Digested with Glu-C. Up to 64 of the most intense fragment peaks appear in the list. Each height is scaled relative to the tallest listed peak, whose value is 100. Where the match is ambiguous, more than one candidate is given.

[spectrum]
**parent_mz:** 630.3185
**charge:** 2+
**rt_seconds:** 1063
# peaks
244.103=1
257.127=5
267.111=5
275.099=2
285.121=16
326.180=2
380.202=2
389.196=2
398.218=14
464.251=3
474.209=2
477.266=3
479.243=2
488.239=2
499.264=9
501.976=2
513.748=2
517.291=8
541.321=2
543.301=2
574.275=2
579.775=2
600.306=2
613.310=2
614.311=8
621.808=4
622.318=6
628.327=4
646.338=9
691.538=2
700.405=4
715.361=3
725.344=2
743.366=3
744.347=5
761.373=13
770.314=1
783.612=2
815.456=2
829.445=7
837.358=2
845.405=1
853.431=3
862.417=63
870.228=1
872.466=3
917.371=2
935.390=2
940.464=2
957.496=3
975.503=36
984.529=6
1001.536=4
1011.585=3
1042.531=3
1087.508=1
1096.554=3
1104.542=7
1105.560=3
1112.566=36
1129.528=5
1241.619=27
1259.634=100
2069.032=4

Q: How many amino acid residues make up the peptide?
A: Length: 10 residues.

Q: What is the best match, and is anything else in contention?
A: (ac)-LELTDEKLQE (prob. 85%)

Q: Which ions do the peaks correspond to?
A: 389.196: y3; 479.243: y8-18^2+; 517.291: y4; 614.311: b5; 621.808: parent-17^2+; 628.327: y5-18; 646.338: y5; 725.344: b6-18; 743.366: y6-18; 744.347: y6-17; 761.373: y6; 845.405: y7-17; 853.431: b7-18; 862.417: y7; 957.496: y8-18; 975.503: y8; 984.529: b8; 1087.508: y9-17; 1104.542: y9; 1112.566: b9; 1259.634: parent

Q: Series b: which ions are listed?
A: b5, b8 and b9.

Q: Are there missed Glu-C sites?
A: 2; cleavage was missed after E2 and E6.

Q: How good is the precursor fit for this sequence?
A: -5.4 ppm, based on a calculated m/z of 630.3219.

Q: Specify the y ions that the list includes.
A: y3, y4, y5, y6, y7, y8 and y9.